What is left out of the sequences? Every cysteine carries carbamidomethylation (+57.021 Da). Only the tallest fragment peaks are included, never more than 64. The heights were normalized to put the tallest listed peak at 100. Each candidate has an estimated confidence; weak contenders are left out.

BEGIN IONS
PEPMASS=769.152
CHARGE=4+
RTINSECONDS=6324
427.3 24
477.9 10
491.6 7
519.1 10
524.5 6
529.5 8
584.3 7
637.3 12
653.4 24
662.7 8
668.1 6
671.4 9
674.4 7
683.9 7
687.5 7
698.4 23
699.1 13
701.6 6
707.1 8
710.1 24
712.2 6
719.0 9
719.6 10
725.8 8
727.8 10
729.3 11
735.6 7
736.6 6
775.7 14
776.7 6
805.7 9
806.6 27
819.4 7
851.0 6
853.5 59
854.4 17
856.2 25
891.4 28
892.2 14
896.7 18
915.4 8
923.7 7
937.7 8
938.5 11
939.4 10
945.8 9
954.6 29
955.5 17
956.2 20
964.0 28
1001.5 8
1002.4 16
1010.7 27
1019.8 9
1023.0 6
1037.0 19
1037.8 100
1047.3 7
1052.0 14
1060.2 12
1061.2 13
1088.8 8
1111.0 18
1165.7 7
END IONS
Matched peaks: 853.5: y8; 427.3: y8^2; 477.9: y9^2; 698.4: y13^2; 524.5: b5; 923.7: b8; 519.1: b9^2; 1165.7: b10; 662.7: b12^2; 719.0: b13^2; 775.7: b14^2; 1060.2: b19^2; 1111.0: b20^2; 954.6: y9 or y18^2; 1001.5: y27^3 or b18-18^2; 854.4: y8 iso1
Leading candidate: ALSDHHVYLEGTLLKPNMVTPGHACAIK via the M+1 peak
Probability correct: 80%
Observed mass: 3072.579 Da (M+1 peak)

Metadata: The sample was prepared from Bos taurus. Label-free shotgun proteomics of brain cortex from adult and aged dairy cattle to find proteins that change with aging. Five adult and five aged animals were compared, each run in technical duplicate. Recorded for this sample: material: brain cortex; health: healthy; treatment: aged (16-24 years). Protein digestion was performed with trypsin. The peptide ions were fragmented by CID; the mass spectrometer was LTQ Orbitrap. Fragment masses are of low resolution, good to about 0.5 m/z.